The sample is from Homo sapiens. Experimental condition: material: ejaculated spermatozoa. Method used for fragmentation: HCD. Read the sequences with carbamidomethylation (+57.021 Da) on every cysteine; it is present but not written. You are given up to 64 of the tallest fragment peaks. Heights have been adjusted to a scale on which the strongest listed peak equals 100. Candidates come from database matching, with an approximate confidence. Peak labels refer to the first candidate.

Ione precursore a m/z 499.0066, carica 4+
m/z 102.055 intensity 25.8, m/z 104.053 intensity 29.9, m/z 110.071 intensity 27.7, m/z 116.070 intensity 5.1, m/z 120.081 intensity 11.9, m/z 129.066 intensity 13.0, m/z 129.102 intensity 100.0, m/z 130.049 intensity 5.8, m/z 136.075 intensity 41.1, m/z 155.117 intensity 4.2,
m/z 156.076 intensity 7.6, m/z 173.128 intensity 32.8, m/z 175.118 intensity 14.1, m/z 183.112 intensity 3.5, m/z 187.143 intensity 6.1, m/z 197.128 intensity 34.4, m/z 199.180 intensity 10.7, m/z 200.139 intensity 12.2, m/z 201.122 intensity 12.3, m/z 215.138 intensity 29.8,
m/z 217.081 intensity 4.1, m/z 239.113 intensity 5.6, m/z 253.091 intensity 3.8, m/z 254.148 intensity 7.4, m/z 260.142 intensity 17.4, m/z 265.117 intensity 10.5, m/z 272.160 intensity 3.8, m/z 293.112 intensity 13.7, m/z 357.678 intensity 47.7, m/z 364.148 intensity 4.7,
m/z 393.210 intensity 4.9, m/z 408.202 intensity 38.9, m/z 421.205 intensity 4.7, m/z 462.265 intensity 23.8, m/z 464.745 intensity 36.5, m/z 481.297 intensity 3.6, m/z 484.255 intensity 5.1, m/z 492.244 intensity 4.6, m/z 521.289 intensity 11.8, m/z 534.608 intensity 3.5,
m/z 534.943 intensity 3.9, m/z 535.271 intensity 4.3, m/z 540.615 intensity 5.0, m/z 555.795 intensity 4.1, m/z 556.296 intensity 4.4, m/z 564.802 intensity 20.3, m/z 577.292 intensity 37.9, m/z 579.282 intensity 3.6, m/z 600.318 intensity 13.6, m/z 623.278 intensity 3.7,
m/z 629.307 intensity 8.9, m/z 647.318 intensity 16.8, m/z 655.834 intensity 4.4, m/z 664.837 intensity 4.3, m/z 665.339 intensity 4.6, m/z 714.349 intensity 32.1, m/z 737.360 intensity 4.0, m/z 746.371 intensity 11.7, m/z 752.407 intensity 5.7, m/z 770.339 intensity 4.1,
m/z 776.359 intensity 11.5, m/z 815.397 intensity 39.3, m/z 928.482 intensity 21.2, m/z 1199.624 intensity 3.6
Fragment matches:
175.118: y_1 +R
462.265: y_4 +SSI
577.292: y_5 +D
714.349: y_6 +H
357.678: y_6^2
815.397: y_7 +T
408.202: y_7^2
928.482: y_8 +L
464.745: y_8^2
521.289: y_9^2 +I
564.802: y_10^2 +S
1199.624: y_11 +A
600.318: y_11^2
664.837: y_12^2 +E
746.371: y_13^2 +Y
540.615: y_14^3 +K
555.795: y_10-H2O^2
655.834: y_12-H2O^2
737.360: y_13-H2O^2
484.255: b_4-H2O
647.318: b_5-H2O
776.359: b_6-H2O
102.055: a_1
215.138: a_2
173.128: int. SI-CO
183.112: int. SI-H2O
201.122: int. SI
239.113: int. TH
253.091: int. HD
254.148: int. ASI-H2O
260.142: int. MK
265.117: int. YE-CO
272.160: int. ASI
293.112: int. YE
364.148: int. YEA
421.205: int. KYE
492.244: int. KYEA
104.053: immonium M
110.071: immonium H
136.075: immonium Y
556.296: y_10-H2O^2 isotope
665.339: y_12^2 isotope
Sequence: EIMKYEASILTHDSSIR - 0.99
Molecular formula: C86H141N23O29S; Calculated monoisotopic mass: 1991.9986 Da; Intensity explained: 73%; From protein: Fibrinogen gamma chain (FGG, P02679); Residues: 118-134; Protein's organism: Homo sapiens